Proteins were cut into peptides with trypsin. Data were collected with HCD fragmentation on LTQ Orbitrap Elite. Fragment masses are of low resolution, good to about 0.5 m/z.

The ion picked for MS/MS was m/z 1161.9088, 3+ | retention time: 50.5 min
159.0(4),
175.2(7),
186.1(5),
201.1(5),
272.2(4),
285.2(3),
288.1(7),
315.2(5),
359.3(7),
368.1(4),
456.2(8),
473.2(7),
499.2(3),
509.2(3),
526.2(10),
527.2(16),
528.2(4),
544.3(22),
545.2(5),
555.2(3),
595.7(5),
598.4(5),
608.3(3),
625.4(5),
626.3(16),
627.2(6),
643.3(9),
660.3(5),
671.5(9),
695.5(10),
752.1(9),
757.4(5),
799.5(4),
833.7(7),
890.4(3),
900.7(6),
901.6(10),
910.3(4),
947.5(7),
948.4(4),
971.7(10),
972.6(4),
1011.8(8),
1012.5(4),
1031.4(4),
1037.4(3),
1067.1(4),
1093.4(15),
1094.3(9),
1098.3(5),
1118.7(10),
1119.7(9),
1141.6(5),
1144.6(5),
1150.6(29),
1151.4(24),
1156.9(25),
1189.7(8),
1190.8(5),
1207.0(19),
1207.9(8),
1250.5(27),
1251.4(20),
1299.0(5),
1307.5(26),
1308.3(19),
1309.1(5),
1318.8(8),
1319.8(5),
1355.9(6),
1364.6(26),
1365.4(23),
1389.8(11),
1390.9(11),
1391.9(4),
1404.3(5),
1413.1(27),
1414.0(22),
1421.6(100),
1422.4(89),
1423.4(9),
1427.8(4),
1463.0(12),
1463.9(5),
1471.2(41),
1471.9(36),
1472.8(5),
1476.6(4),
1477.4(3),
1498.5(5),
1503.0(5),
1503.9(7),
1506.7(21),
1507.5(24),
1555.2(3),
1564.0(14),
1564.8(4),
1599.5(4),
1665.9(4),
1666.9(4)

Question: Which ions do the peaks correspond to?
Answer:
1421.6	y25++
1471.2	y26++
1150.6	y20++
1250.5	y22++
1307.5	y23++
1364.6	y24++
544.3	b6+
1506.7	y27++
1207.0	y21++
626.3	b7-NH3+
527.2	b6-NH3+
1093.4	y19++
1390.9	y13+ M+1
1389.8	y13+
526.2	b6-H2O+
1118.7	y10+
971.7	y9+
695.5	y13++
752.1	y14++
643.3	b7+
671.5	y6+
456.2	b5-NH3+
1011.8	y18++
1318.8	y12+
1189.7	y11+
473.2	b5+
288.1	b3+
175.2	y1+
359.3	b4+
900.7	y8+
627.2	b7-NH3+ M+1
1503.0	y14+
1319.8	y12+ M+1
1190.8	y11+ M+1
625.4	b7-H2O+
757.4	b8+
545.2	b6+ M+1
972.6	y9+ M+1
159.0	b2+
528.2	b6-NH3+ M+1
799.5	y7+
1665.9	y15+
1666.9	y15+ M+1
285.2	y2-H2O+

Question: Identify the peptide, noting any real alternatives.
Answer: SAEANAVNNNSLNYENLYIAEAFATQGPTLKR
Probability: 99%

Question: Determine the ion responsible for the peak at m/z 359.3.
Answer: That's b4+ at m/z 359.3, in other words the first 4 residues (SAEA), charge 1+.